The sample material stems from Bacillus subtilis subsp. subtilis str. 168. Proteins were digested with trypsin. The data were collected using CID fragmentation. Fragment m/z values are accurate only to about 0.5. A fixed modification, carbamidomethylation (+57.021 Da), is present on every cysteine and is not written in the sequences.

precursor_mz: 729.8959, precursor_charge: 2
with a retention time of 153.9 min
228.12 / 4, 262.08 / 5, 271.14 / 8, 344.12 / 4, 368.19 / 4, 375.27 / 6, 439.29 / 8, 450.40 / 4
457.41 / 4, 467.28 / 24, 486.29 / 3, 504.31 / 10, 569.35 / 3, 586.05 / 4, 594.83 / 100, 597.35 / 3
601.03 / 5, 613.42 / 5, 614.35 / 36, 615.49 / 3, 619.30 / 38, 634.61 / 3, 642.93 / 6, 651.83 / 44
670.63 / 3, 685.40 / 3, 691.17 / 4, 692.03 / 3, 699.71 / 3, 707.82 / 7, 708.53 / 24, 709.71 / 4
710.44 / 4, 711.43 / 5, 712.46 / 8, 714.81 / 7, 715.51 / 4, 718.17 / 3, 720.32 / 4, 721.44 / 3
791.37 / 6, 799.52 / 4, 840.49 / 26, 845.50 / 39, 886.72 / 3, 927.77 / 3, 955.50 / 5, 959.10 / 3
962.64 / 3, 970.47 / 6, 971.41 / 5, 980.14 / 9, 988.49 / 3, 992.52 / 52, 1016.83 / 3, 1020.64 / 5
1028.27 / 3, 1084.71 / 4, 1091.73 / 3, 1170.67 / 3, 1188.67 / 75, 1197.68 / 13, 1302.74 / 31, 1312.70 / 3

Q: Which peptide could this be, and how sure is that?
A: {"[Carbamyl]-LNPVFLLDEIDK": "90%"}

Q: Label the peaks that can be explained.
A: 594.83 = y10^2, 1188.67 = y10, 992.52 = y8, 651.83 = y11^2, 845.50 = y7, 619.30 = y5, 614.35 = b5, 1302.74 = y11, 840.49 = b7, 467.28 = b4, 1197.68 = b10, 504.31 = y4, 271.14 = b2, 439.29 = a4, 375.27 = y3, 262.08 = y2, 955.50 = b8, 1084.71 = b9, 368.19 = b3, 710.44 = b6-NH3, 450.40 = b4-NH3, 1091.73 = y9, 1170.67 = y10-H2O, 486.29 = y4-H2O, 615.49 = b5 isotope, 597.35 = b5-NH3, 1312.70 = b11

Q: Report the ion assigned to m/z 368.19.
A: The peak at m/z 368.19 belongs to b3, i.e. the first 3 residues (LNP), charge 1+.

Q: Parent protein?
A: Lon protease 1 (lon1, P37945), residues 414 to 425.

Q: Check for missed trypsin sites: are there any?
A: No missed cleavages.